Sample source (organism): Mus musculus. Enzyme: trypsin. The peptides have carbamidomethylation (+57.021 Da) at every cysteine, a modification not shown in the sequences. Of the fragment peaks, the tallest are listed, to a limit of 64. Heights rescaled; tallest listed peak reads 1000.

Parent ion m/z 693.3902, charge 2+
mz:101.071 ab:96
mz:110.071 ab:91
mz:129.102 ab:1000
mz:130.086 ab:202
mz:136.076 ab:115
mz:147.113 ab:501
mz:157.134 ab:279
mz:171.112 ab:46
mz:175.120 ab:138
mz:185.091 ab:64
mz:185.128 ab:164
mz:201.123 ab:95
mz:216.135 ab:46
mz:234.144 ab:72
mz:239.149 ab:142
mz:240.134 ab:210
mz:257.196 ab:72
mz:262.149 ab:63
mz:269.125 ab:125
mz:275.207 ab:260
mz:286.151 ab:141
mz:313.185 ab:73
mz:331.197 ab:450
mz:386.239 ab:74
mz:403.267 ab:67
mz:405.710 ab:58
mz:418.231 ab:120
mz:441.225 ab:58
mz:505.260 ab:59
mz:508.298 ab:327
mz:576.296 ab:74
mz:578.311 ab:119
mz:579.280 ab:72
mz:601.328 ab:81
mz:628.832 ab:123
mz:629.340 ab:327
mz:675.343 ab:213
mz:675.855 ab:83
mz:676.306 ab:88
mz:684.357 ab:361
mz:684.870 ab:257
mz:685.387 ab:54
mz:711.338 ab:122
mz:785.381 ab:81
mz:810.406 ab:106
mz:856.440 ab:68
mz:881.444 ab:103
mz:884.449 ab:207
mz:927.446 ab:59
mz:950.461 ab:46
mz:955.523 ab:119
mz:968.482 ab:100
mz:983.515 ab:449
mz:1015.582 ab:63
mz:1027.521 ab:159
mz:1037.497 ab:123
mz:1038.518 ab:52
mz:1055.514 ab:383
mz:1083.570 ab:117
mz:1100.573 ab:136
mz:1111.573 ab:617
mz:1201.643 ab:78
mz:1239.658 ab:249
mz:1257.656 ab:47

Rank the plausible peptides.
ALADEREVVQKK
Confidence: high

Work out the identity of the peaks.
101.071 is Q immonium; 129.102 is y1-H2O; 130.086 is y1-NH3; 147.113 is y1; 157.134 is a2; 185.128 is b2; 257.196 is y2-H2O; 275.207 is y2; 386.239 is y3-NH3; 403.267 is y3; 508.298 is y8 2+; 601.328 is y10 2+; 684.870 is p-NH3 2+; 785.381 is b7; 884.449 is b8; 955.523 is a9; 983.515 is b9; 1015.582 is y8; 1111.573 is b10; 1201.643 is y10; 1239.658 is b11

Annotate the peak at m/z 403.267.
Ion y3 is the peak at m/z 403.267: the last 3 residues (QKK), charge 1+.